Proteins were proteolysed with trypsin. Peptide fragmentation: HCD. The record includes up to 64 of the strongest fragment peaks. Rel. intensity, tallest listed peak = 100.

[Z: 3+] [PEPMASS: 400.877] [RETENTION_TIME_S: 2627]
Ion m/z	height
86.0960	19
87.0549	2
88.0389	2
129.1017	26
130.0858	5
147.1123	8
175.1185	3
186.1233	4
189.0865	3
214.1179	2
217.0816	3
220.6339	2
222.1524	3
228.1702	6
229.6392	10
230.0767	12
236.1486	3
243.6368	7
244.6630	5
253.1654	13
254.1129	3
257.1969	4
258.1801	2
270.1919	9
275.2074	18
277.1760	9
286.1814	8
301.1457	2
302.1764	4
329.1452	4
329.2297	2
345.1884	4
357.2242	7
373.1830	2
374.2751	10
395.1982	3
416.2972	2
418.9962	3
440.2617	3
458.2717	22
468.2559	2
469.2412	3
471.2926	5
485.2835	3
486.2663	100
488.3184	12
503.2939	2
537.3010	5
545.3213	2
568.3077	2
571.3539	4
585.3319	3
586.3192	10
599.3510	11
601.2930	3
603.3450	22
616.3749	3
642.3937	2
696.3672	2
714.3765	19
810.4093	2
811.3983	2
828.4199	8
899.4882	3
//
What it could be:
- QTHSMAELKR [0.85]
Elemental formula: C49H85N17O16S; Monoisotopic mass: 1199.6081 Da; Share of listed intensity explained: 29%; Bond coverage: 4 of 9; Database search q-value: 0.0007; Order not shown by the fragments: Q1-T2, H3-M5, A6-E7, L8-K9
Peak identities:
86.10 → imm. L/I
175.12 → y1
395.20 → prec-NH3^3+
416.30 → y3
486.27 → y8^2+
599.35 → y5-NH3
616.37 → y5
Probable co-eluting peptide: LRSEIDNVKK (3+), giving y1 147.11, b2 270.19, y2 275.21, b3 357.22, y3 374.28, y4 488.32, y5 603.35, b6 714.38, b7 828.42